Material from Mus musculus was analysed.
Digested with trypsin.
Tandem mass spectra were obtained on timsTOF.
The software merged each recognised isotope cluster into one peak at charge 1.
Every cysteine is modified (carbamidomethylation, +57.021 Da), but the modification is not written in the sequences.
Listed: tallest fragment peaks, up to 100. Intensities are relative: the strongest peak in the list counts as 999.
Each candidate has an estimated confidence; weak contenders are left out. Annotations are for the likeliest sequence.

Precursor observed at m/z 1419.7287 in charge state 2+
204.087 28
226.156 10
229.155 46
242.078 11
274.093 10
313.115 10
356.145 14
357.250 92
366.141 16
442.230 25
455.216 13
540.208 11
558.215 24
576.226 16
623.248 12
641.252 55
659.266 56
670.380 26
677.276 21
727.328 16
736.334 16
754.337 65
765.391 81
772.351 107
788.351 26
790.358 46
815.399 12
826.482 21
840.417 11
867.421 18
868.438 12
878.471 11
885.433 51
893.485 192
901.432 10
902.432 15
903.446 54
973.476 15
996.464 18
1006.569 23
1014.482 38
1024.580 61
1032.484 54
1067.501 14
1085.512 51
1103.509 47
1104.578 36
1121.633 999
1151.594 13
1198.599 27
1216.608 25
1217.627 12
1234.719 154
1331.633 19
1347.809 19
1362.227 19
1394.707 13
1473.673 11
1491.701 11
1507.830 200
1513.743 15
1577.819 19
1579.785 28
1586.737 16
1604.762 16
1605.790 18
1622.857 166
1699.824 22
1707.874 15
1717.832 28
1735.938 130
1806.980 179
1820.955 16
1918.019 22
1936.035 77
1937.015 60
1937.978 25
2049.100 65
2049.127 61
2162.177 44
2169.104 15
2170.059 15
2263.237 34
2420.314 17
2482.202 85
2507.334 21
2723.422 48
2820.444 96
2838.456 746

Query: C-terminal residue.
L/I, leucine or isoleucine.

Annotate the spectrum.
y10+ = 1121.633 | parent+ = 2838.456 | y13+ = 1507.830 | y16+ = 1806.980 | y14+ = 1622.857 | y11+ = 1234.719 | y15+ = 1735.938 | b9-H2O+ = 772.351 | y3+ = 357.250 | b24+ = 2482.202 | y17+ = 1936.035 | y18+ = 2049.100 | y9+ = 1024.580 | b8-H2O+ = 659.266 | b10+ = 903.446 | b11+ = 1032.484 | b12-H2O+ = 1085.512 | b10-H2O+ = 885.433 | y26+ = 2723.422 | b12+ = 1103.509 | y2+ = 229.155 | b9+ = 790.358 | y19+ = 2162.177 | b11-H2O+ = 1014.482 | y20+ = 2263.237 | b17+ = 1717.832 | b13-H2O+ = 1198.599 | y6+ = 670.380 | b13+ = 1216.608 | int PTDK = 442.230 | b7-H2O+ = 558.215 | y9-H2O+ = 1006.569 | y17-H2O+ = 1918.019 | b17-H2O+ = 1699.824 | b8+ = 677.276 | y7+ = 826.482 | y12+ = 1347.809 | y26++ = 1362.227 | b14+ = 1331.633 | b7+ = 576.226 | b16+ = 1604.762 | b16-H2O+ = 1586.737 | b21+ = 2169.104 | b15-H2O+ = 1473.673 | b3-H2O+ = 242.078 | b4-H2O+ = 313.115 | int KP = 226.156

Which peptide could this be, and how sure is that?
DGSASGTTLLEALDCILPPTRPTDKPL (near certain)

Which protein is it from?
Elongation factor 1-alpha 1 (Eef1a1, P10126), residues 220 to 246.